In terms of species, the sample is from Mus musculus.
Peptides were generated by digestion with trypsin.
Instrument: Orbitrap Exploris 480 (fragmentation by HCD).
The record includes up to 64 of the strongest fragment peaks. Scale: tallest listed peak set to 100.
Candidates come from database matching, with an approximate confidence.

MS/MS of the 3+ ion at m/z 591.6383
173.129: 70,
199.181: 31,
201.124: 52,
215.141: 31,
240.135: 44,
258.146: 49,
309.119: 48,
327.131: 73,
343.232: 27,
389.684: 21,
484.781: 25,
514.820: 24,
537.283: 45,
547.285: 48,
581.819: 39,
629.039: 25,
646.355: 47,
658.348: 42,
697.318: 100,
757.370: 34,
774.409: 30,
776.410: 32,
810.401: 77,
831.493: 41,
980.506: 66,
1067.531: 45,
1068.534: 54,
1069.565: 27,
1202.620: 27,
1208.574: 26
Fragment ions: 327.131: b3-H2O | 537.283: y9^2 | 547.285: y4 | 646.355: y5 | 658.348: y11^2 | 774.409: y6 | 1202.620: y10
Match: ESQLLEADLQVDKER
ID confidence: 90%
Also possible: nothing close
Modifications: none
Chemical formula: C74H125N21O29
Calculated mass: 1771.8952 Da
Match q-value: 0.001
Looks chimeric with: ISGLIYEETR, 2+, precursor 590.81. Ions: 201.124: b2 | 258.146: b3 | 697.318: y5 | 810.401: y6 | 980.506: y8